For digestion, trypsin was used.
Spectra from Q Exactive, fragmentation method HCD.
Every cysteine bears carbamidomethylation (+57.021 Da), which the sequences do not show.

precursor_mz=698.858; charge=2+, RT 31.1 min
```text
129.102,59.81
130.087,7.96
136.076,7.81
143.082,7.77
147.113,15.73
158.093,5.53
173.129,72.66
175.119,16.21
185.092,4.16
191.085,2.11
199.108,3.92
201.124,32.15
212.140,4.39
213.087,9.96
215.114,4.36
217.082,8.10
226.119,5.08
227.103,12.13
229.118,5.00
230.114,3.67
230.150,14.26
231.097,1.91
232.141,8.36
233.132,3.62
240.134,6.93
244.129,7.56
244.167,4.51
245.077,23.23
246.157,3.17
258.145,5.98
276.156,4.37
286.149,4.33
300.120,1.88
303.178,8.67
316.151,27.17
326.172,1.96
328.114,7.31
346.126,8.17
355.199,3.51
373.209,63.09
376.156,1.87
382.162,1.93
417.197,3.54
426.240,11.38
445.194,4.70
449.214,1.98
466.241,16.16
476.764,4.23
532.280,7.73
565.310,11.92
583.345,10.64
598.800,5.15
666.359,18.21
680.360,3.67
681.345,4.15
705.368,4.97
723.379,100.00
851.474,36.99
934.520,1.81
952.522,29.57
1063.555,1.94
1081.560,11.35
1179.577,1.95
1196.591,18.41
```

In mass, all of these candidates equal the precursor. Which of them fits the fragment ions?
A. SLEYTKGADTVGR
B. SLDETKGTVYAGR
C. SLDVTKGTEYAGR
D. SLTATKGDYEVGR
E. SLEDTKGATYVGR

Candidate B. The counts of b and y ions that match are 5 for A, 17 for B, 9 for C, 6 for D and 12 for E.

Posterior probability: 0.99
Fragment assignments:
ion	m/z
y7	723.38
a2	173.13
y8	851.47
b2	201.12
y9	952.52
b3	316.15
internal DE	245.08
y11	1196.59
y6	666.36
y1	175.12
y4	466.24
internal TK	230.15
y5	565.31
y8++	426.24
y10	1081.56
internal ET-H2O	213.09
y3	303.18
y2	232.14
internal DET	346.13
internal DE-CO	217.08
immonium Y	136.08
y10-H2O++	532.28
internal DET-H2O	328.11
internal GTV-H2O	240.13
internal GTV	258.15
y1-NH3	158.09
y11++	598.80
internal LD	229.12
y7-H2O	705.37
b4	445.19
internal TK-H2O	212.14
y2-NH3	215.11
y3-NH3	286.15
y9++	476.76
a4	417.20
y4-NH3	449.21
y10-H2O	1063.56
internal ET	231.10
y9-H2O	934.52